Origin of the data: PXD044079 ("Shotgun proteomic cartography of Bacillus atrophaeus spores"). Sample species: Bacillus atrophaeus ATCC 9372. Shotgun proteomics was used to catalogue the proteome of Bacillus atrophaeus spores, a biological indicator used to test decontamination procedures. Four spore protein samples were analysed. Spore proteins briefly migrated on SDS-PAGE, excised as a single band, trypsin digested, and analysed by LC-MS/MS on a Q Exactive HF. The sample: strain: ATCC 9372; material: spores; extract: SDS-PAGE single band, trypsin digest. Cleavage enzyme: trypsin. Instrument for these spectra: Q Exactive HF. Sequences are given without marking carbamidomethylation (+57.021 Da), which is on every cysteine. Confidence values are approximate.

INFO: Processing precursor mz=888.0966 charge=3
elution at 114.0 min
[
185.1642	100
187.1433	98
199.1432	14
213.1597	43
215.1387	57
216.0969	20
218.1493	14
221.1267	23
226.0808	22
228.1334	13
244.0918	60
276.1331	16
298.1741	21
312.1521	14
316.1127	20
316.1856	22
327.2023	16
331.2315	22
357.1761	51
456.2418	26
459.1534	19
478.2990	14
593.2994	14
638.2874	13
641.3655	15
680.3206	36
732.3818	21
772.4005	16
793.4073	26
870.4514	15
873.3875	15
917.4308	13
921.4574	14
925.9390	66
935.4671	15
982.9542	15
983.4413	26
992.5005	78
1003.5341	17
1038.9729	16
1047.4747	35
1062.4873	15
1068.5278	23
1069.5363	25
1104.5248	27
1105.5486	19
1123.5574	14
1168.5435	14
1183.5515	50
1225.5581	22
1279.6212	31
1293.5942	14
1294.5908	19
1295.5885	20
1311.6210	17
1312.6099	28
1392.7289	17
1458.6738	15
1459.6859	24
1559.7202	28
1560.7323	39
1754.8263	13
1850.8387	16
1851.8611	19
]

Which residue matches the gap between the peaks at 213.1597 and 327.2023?
Difference 114.0426, in line with asparagine (N) (residue mass 114.0429).

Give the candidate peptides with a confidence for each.
1. VINELENPDMDLSKEYMYFLAK	99%

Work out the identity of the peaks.
185.1642 = a2, 213.1597 = b2, 218.1493 = y2, 327.2023 = b3, 331.2315 = y3, 357.1761 = int INE, 456.2418 = b4, 459.1534 = int PDMD, 478.2990 = y4, 641.3655 = y5, 772.4005 = y6, 917.4308 = y15-NH3 2+, 925.9390 = y15 2+, 935.4671 = y7, 982.9542 = y16 2+, 1038.9729 = y17-NH3 2+, 1047.4747 = y17 2+, 1168.5435 = y19 2+, 1225.5581 = y20 2+, 1279.6212 = y10, 1392.7289 = y11, 1850.8387 = y15
Another precursor seems to contribute: TITFQDFQLSSDLMK/2 at m/z 887.44, with 215.1387 = b2, 316.1856 = b3, 680.3206 = y6, 793.4073 = y7, 1068.5278 = y9, 1183.5515 = y10, 1311.6210 = y11